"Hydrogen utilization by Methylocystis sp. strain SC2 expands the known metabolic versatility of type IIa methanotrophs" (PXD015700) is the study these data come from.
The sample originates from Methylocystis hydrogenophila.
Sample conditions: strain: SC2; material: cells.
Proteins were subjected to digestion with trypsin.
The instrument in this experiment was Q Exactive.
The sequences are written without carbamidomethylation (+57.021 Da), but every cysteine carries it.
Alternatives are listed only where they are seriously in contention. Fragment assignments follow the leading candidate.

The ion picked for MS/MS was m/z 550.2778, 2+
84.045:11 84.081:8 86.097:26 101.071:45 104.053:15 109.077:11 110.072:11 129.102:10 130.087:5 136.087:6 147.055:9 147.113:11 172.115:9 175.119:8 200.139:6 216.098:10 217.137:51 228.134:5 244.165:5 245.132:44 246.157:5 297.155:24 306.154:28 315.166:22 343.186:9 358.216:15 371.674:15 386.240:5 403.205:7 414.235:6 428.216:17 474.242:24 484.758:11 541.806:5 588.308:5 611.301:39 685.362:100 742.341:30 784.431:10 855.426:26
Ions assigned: 175.119 is y1 +R | 403.205 is y3 +NN | 474.242 is y4 +A | 611.301 is y5 +H | 306.154 is y5^2 | 742.341 is y6 +M | 371.674 is y6^2 | 855.426 is y7 +L | 428.216 is y7^2 | 484.758 is y8^2 +L | 245.132 is b2 +ML | 358.216 is b3 +L | 217.137 is a2 | 86.097 is Imm-L/I | 104.053 is Imm-M | 110.072 is Imm-H
Likeliest peptide: MLLMHANNR
Certainty: 0.99
Modified residues: none | Precursor error: -1.5 ppm | Explained intensity: 52% | Backbone bonds with an ion: 7 of 8 | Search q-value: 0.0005 | Measured neutral mass: 1098.541 Da